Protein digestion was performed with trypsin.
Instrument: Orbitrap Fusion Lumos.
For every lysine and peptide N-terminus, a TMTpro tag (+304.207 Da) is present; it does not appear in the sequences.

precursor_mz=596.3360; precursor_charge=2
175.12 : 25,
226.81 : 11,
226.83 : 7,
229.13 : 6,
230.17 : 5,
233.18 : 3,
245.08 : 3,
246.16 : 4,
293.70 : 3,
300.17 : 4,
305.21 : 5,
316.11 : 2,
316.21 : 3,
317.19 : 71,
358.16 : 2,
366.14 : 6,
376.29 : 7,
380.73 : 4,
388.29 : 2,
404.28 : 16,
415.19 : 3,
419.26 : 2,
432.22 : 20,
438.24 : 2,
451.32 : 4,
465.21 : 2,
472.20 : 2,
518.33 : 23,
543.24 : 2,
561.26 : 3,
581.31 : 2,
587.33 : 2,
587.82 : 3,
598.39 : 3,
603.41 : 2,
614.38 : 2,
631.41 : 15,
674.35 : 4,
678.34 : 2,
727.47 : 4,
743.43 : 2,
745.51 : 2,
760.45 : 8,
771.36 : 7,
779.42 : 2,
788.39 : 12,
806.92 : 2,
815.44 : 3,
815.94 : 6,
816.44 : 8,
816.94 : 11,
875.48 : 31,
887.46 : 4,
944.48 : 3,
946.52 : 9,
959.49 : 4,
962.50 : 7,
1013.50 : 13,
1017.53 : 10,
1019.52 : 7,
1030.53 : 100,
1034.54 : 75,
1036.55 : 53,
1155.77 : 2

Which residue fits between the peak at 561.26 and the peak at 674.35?
The two peaks differ by 113.09; this matches leucine or isoleucine (L/I), residue mass 113.08.

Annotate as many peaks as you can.
175.12,y1
229.13,y2-NH3
245.08,int. ED
246.16,y2
300.17,y3-NH3
305.21,intact tag
316.11,int. EDA
317.19,y3
358.16,int. IED
376.29,a1
404.28,b1
415.19,y4-NH3
432.22,y4
472.20,int. NIED
518.33,b2
561.26,y5
587.33,parent-H2O²⁺
587.82,parent-NH3²⁺
603.41,a3
614.38,b3-NH3
631.41,b3
674.35,y6
743.43,b4-NH3
760.45,b4
771.36,y7-NH3
788.39,y7
875.48,b5
946.52,b6

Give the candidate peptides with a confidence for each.
  VNIEDAAR (99%)

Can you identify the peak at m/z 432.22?
The peak at m/z 432.22 is assigned to y4, which represents the last 4 residues (DAAR), charge 1+.

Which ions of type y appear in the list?
y1, y2, y3, y4, y5, y6 and y7.

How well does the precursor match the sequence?
The m/z calculates to 596.3363, so the error is -0.5 ppm.

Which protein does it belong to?
2-succinyl-5-enolpyruvyl-6-hydroxy-3-cyclohexene-1-carboxylate synthase (menD, Q6MHQ6), residues 327 to 334.